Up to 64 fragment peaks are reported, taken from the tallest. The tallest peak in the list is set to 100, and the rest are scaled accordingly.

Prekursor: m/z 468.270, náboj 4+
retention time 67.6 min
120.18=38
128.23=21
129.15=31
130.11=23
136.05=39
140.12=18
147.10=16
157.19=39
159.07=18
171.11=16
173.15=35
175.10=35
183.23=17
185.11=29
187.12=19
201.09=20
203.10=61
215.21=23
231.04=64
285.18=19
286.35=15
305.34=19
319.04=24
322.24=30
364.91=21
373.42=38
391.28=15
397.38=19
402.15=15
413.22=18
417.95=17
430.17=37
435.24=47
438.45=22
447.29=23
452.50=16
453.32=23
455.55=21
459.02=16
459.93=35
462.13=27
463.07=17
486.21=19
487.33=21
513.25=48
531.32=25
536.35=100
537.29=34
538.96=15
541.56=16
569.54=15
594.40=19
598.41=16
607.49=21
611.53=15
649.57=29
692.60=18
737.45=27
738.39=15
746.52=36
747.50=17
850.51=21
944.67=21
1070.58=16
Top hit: TEIAVHFKPTPLTLFR (99%)
Modified residues: none
Share of listed intensity explained: 34%
Cleavages seen: 8 of 15
Source protein: Glucose-6-phosphate 1-dehydrogenase (zwf, B7KNZ6)
Location: 359-374
Organism: Methylorubrum extorquens
Peak assignments: 120.18 [F immonium]; 157.19 [y1-18]; 175.10 [y1]; 203.10 [a2]; 231.04 [b2]; 322.24 [y2]; 435.24 [y3]; 536.35 [y4]; 537.29 [y4 M+1]; 611.53 [b11^2]; 649.57 [y5]; 746.52 [y6]; 747.50 [y6 M+1]; 944.67 [y8]

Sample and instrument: In terms of species, the sample is from Methylorubrum extorquens PA1. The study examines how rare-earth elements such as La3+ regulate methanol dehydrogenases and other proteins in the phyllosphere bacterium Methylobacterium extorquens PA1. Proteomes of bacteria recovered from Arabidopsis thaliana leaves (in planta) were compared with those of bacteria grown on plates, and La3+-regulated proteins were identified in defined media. Proteins were subjected to digestion with trypsin. MS/MS on Orbitrap Fusion, fragmentation by HCD. Fragments were measured at unit resolution, so match them within 0.5 m/z.